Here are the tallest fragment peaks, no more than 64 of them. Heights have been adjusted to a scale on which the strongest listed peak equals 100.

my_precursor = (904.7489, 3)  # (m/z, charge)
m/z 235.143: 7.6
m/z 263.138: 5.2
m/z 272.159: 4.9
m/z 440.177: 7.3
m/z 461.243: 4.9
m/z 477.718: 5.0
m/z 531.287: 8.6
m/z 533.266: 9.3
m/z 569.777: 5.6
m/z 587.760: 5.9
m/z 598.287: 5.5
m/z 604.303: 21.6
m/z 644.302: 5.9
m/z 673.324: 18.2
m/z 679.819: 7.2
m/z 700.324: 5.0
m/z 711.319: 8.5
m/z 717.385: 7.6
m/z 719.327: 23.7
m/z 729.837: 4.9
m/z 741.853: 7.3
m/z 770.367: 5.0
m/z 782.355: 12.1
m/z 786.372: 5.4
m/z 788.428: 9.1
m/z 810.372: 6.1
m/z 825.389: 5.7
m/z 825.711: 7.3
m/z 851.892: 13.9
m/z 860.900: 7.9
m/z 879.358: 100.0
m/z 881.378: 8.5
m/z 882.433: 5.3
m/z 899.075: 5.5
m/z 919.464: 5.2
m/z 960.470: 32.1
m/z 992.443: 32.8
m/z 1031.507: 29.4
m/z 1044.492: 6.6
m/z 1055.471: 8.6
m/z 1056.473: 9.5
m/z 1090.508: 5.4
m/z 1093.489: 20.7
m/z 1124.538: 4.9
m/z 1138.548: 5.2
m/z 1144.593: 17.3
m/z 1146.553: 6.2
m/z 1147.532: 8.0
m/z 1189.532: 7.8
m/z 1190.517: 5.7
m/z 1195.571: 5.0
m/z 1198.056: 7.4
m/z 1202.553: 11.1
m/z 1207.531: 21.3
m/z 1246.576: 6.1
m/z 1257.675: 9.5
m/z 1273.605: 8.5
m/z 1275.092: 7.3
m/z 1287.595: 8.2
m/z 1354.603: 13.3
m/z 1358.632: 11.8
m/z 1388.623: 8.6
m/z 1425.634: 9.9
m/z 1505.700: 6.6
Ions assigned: 533.266 -> y(4), 604.303 -> y(5) +A, 719.327 -> y(6) +D, 879.358 -> y(7) +C[+57.0215], 992.443 -> y(8) +I, 1093.489 -> y(9) +T, 1207.531 -> y(10) +N, 1354.603 -> y(11) +F, 1425.634 -> y(12) +A, 1147.532 -> y(19) 2+, 1198.056 -> y(20) 2+ +T, 1246.576 -> y(21) 2+ +P, 1275.092 -> y(22) 2+ +G, 587.760 -> b(10) 2+, 1287.595 -> b(11) +L, 644.302 -> b(11) 2+, 1358.632 -> b(12) +A, 679.819 -> b(12) 2+, 1505.700 -> b(13) +F, 810.372 -> b(14) 2+ +N, 860.900 -> b(15) 2+ +T, 1189.532 -> y(10)-H2O, 851.892 -> b(15)-H2O 2+, 899.075 -> precursor-NH3 3+
Best candidate: YGPTDLNEHFLAFNTIC[+57.0215]DATQER, very high, 99%
Mods: carbamidomethylation on C17
Calculated mass: 2711.2286 Da
Precursor mass error: -1.4 ppm
Intensity explained: 52%
Bond coverage: 14 of 22
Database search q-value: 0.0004
Measured neutral mass: 2711.225 Da

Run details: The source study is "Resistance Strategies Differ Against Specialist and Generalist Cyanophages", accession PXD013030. Recorded for this sample: organism: Synechococcus; treatment: cyanophage infection. Cleaved with trypsin. How were the spectra acquired? On Q Exactive, using HCD.